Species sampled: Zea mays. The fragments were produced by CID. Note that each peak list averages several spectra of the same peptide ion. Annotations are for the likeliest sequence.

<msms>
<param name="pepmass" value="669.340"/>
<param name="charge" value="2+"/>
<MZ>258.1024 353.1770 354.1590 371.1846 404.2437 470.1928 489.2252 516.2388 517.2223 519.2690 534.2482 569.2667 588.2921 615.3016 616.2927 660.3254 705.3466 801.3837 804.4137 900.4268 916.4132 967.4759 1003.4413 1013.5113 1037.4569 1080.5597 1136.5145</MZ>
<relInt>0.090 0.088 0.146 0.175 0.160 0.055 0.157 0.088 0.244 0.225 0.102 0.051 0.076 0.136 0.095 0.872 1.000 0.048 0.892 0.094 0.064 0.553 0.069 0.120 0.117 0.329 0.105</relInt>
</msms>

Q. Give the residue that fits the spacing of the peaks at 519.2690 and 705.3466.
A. The observed gap, 186.0776, agrees with the residue mass of tryptophan (W), 186.0793.

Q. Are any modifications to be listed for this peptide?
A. No reportable modification.

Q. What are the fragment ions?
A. y6+ 705.3466, y7+ 804.4137, prec-H2O++ 660.3254, y8+ 967.4759, y9+ 1080.5597, b4-NH3+ 517.2223, y5+ 519.2690, b3+ 371.1846, y4+ 404.2437, b3-NH3+ 354.1590, b5-H2O+ 615.3016, b4+ 534.2482, b5-NH3+ 616.2927, b2+ 258.1024, b4-H2O+ 516.2388, y6++ 353.1770, b8-H2O+ 1003.4413, b7-H2O+ 916.4132, b6-H2O+ 801.3837

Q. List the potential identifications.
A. QELYVWDSVAK [99%]

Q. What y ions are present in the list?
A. y4, y5, y6, y7, y8 and y9.

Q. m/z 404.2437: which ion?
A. Ion: y4+. m/z: 404.2437. Corresponds to the last 4 residues (SVAK), charge 1+.

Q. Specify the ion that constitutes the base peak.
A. The ion observed at m/z 705.3466 is y6+. It represents the last 6 residues (WDSVAK), charge 1+.